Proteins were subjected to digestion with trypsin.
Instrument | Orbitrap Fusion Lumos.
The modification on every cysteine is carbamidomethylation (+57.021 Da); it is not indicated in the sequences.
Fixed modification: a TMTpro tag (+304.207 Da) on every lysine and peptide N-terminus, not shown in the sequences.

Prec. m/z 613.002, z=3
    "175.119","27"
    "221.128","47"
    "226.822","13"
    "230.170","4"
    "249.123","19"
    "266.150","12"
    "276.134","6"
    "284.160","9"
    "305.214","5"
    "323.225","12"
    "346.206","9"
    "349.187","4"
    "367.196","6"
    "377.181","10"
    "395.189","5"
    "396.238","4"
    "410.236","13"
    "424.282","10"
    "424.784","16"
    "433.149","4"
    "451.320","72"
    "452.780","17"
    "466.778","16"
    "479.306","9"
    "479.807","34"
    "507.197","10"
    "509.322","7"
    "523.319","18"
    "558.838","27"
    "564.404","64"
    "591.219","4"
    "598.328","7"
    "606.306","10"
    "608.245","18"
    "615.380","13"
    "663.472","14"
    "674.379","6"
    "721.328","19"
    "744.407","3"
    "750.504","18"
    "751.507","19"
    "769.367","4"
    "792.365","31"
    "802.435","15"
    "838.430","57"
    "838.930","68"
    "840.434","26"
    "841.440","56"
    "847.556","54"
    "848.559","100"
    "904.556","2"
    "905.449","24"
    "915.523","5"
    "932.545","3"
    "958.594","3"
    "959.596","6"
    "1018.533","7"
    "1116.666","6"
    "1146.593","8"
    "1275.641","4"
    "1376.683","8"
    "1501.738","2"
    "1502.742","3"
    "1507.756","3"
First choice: RTEQILALTGCDR
Estimated confidence: 99%
Other contenders: n/a
Modified residues: only the fixed ones; Calculated monoisotopic mass: 1835.9848 Da; Matched intensity: 27%; Bond coverage: 10 of 12; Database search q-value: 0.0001; Observed mass: 1835.984 Da; Order not shown by the fragments: G10-D12
Matched peaks:
ion	m/z
y1	175.119
cleaved tag	305.214
b3^2	346.206
b4^2	410.236
y3-NH3	433.149
b5^2	466.778
y4	507.197
b6^2	523.319
b7^2	558.838
y5-NH3	591.219
y5	608.245
b8^2	615.380
b3-NH3	674.379
y6	721.328
y7	792.365
b4-NH3	802.435
a5	904.556
y8	905.449
b5-NH3	915.523
b5	932.545
y9	1018.533
b7	1116.666
y10	1146.593
y11	1275.641
y12	1376.683